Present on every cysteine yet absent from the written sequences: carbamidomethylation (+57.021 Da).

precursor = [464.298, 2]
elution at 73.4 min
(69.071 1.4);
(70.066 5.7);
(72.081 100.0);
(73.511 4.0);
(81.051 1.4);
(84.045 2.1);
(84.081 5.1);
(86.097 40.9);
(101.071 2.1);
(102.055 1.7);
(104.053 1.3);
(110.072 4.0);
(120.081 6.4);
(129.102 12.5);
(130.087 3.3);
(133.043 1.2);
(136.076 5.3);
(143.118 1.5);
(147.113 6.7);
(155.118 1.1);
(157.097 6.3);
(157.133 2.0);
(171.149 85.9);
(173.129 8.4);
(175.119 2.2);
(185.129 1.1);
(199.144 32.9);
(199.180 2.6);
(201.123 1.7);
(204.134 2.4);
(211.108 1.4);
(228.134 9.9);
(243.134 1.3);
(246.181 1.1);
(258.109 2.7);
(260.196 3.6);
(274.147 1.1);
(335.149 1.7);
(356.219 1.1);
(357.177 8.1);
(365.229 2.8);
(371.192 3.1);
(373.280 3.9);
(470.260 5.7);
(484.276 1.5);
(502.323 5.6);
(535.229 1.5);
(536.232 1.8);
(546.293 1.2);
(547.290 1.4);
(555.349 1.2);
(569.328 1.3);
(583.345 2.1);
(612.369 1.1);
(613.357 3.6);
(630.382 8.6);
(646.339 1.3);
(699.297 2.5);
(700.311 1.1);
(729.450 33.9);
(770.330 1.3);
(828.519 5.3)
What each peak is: 147.113 is y(1), 260.196 is y(2), 373.280 is y(3), 502.323 is y(4), 630.382 is y(5), 729.450 is y(6), 365.229 is y(6)(2+), 828.519 is y(7), 199.144 is b(2), 129.102 is y(1)-18, 130.087 is y(1)-17, 612.369 is y(5)-18, 613.357 is y(5)-17, 171.149 is a(2), 228.134 is int(VQ), 243.134 is int(EL), 258.109 is int(QE), 356.219 is int(ELL), 357.177 is int(VQE), 371.192 is int(QEL), 470.260 is int(VQEL), 484.276 is int(QELL), 72.081 is imm(V), 84.045 is imm(E-18), 84.081 is imm(K-17), 86.097 is imm(L/I), 101.071 is imm(Q), 102.055 is imm(E)
Matches: {"VVVQELLK": "99%"}
Mods: none
Calculated monoisotopic mass: 926.5801 Da
Share of listed intensity explained: 83%
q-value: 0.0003
Organism: Nematostella vectensis
Measured neutral mass: 926.581 Da
Residues whose order the peaks leave open: none

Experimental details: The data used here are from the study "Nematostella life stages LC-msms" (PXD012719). Biological source: Nematostella vectensis. Digestion: trypsin. Acquisition: HCD on Q Exactive.